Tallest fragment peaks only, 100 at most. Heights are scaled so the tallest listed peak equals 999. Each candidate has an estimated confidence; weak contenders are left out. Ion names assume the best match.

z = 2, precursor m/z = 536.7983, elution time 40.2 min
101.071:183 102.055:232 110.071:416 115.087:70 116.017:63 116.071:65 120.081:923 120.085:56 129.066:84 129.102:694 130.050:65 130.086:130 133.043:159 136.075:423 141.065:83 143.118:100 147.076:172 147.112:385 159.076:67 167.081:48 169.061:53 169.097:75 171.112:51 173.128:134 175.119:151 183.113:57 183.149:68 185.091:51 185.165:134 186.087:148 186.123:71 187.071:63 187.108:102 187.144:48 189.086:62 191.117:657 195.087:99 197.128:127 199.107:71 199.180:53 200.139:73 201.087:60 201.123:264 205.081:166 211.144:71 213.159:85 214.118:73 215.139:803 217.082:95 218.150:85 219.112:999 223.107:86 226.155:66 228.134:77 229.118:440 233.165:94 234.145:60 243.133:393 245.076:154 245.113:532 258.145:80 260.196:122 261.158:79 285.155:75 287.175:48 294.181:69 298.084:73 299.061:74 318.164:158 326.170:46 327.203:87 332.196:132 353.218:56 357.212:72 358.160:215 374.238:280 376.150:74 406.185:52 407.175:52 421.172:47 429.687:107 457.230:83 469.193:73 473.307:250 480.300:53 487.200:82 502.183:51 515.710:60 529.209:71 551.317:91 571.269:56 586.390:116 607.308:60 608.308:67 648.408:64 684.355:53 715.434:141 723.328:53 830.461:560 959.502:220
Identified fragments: [(102.06, "E immonium"), (129.10, "y1-H2O"), (130.09, "y1-NH3"), (147.11, "y1"), (215.14, "a2"), (243.13, "b2"), (260.20, "y2"), (327.20, "int. IVN"), (357.21, "y3-NH3"), (358.16, "b3"), (374.24, "y3"), (457.23, "int. DEIV"), (469.19, "b4-H2O"), (473.31, "y4"), (487.20, "b4"), (586.39, "y5"), (715.43, "y6"), (830.46, "y7"), (959.50, "y8")]
Peptide matches:
#1 LEDEIVNLK - confident
Modified residues: none
Formula: C47H81N11O17
Calculated monoisotopic mass: 1071.5812 Da
Intensity explained: 32%
Bond coverage: 8 of 8
Measured neutral mass: 1071.582 Da
Specificity: one end was not made by the enzyme
Order not fixed by the main ion series: none

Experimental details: Organism(s): Actinia fragacea. Conditions of this sample: extract: SDT buffer protein extract, trypsin digest. Proteolysis was carried out with trypsin. Measurements were performed with Q Exactive HF as the instrument.